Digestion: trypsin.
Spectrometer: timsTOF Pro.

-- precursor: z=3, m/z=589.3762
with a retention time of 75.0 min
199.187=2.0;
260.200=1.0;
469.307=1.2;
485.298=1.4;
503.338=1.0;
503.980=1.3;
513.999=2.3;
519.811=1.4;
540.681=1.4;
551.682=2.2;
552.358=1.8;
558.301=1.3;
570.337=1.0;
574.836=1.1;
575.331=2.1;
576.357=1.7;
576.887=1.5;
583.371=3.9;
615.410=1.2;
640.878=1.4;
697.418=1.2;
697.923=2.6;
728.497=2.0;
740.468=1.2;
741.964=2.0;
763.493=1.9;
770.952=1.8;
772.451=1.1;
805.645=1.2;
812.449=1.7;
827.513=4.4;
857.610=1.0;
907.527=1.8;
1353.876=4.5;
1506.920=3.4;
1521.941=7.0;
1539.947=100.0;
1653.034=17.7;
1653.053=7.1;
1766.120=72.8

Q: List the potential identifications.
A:
#1 LIGELRLDKLLLELK, 0.99

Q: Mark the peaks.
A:
  260.200 y2
  615.410 y5
  728.497 y6
  1353.876 y11
  741.964 y12^2+
  1539.947 y13
  1653.034 y14
  551.682 y14^3+
  519.811 b9^2+
  576.357 b10^2+
  1506.920 b13
  485.298 y4-NH3
  1521.941 y13-H2O
  583.371 p-H2O^3+
  1766.120 p